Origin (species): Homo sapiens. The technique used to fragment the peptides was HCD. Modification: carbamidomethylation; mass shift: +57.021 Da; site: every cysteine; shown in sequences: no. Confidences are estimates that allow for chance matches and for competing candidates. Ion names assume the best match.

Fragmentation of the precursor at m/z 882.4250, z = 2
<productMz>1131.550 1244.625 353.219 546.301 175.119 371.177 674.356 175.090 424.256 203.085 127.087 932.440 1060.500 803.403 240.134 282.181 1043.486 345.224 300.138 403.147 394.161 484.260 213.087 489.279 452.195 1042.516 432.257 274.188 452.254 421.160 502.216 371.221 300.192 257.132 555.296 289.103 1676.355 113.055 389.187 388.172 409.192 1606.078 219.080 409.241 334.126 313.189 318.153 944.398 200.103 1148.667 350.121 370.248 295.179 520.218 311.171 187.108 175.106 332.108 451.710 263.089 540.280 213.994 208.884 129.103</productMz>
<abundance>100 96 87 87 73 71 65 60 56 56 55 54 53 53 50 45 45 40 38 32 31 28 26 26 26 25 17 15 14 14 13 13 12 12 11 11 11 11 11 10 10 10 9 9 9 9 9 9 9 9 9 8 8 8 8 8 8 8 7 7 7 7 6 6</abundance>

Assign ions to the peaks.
{"y1": 175.12, "y2": 274.19, "y3": 345.22, "y4": 432.26, "y5": 489.28, "y6": 546.30, "y7": 674.36, "y8": 803.40, "y9": 932.44, "y10": 1060.50, "y11": 1131.55, "y12": 1244.63, "b2": 203.09, "b3": 334.13, "b4": 421.16, "b5": 520.22, "y10-NH3": 1043.49, "b4-H2O": 403.15, "b5-H2O": 502.22, "a2": 175.09, "internal-SV": 187.11, "internal-AQ": 200.10, "internal-MS": 219.08, "internal-MM": 263.09, "internal-SVL-H2O": 282.18, "internal-SVL": 300.19, "internal-LAQ": 313.19, "internal-MMS-H2O": 332.11, "internal-MMS": 350.12}

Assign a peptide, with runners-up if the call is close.
AMMSVLAQEEQGGSAVR - 99%

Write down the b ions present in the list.
b2, b3, b4 and b5.